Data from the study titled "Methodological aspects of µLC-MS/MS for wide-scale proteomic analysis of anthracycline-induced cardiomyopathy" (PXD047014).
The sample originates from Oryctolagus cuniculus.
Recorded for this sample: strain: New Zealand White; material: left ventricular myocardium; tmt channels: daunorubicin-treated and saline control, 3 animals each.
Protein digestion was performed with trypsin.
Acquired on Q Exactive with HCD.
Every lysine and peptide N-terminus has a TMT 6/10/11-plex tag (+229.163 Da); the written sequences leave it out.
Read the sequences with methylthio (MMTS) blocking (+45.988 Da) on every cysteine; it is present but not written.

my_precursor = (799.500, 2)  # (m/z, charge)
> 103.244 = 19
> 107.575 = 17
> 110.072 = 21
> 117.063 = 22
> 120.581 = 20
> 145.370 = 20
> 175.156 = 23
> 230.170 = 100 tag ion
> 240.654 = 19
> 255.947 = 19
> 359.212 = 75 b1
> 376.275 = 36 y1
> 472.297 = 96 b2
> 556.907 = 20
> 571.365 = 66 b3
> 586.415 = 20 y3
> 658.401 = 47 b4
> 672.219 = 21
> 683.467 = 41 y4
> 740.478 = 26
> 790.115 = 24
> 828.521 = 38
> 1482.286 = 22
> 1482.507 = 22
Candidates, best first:
  EIVSISGPPLK, 99%
Calculated monoisotopic mass: 1596.9856 Da
Matched intensity: 58%
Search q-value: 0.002
Protein: Cytosol aminopeptidase (LAP3, G1SFP0)
Organism: Oryctolagus cuniculus